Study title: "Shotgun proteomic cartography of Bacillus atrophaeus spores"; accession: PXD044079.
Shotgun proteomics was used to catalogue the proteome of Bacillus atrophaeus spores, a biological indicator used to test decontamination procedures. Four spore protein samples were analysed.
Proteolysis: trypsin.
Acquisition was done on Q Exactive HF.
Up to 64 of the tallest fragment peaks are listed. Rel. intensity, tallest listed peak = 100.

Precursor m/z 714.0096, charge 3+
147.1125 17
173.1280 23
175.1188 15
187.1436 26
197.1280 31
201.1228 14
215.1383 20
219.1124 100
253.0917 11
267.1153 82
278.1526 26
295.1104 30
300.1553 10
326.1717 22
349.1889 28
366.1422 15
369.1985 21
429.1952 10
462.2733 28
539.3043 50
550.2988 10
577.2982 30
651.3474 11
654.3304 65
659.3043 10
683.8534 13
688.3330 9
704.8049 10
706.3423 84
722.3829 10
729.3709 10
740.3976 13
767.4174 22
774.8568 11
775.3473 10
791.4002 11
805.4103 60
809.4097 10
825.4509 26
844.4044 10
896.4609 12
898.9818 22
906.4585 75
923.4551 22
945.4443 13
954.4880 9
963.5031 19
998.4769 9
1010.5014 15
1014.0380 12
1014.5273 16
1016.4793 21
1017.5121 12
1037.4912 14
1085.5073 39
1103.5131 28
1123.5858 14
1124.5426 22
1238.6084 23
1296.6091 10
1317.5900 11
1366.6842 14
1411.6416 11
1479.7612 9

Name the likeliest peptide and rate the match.
YMALLHDTASMTVEDLAMK
Estimated confidence: 99%
Other candidates: nothing close

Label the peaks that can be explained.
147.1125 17 y1
173.1280 23 TV-28 internal
175.1188 15 ?
187.1436 26 ?
197.1280 31 ?
201.1228 14 TV internal
215.1383 20 ?
219.1124 100 ?
253.0917 11 HD internal
267.1153 82 a2
278.1526 26 y2
295.1104 30 b2
300.1553 10 DLA internal
326.1717 22 ?
349.1889 28 y3
366.1422 15 b3
369.1985 21 ?
429.1952 10 EDLA internal
462.2733 28 y4
539.3043 50 ?
550.2988 10 ?
577.2982 30 y5
651.3474 11 ?
654.3304 65 ?
659.3043 10 b12-18^2
683.8534 13 ?
688.3330 9 y6-18
704.8049 10 ?
706.3423 84 y6
722.3829 10 ?
729.3709 10 b6
740.3976 13 ?
767.4174 22 ?
774.8568 11 y14^2
775.3473 10 ?
791.4002 11 ?
805.4103 60 y7
809.4097 10 ?
825.4509 26 ?
844.4044 10 b7
896.4609 12 ?
898.9818 22 ?
906.4585 75 y8
923.4551 22 y17^2
945.4443 13 b8
954.4880 9 ?
963.5031 19 ?
998.4769 9 b9-18
1010.5014 15 ?
1014.0380 12 ?
1014.5273 16 ?
1016.4793 21 b9
1017.5121 12 ?
1037.4912 14 y9
1085.5073 39 b10-18
1103.5131 28 b10
1123.5858 14 ?
1124.5426 22 y10
1238.6084 23 ?
1296.6091 10 y12
1317.5900 11 b12-18
1366.6842 14 ?
1411.6416 11 y13
1479.7612 9 ?
Further peaks fit a co-eluting peptide: LTEFGIIKDLNEIDGIGHR, charge 3, m/z 714.05; its peaks: y1 175.1188, b2 215.1383, y3 369.1985, y5 539.3043, y6 654.3304, y7 767.4174, y8 896.4609, y9 1010.5014, y10 1123.5858, y11 1238.6084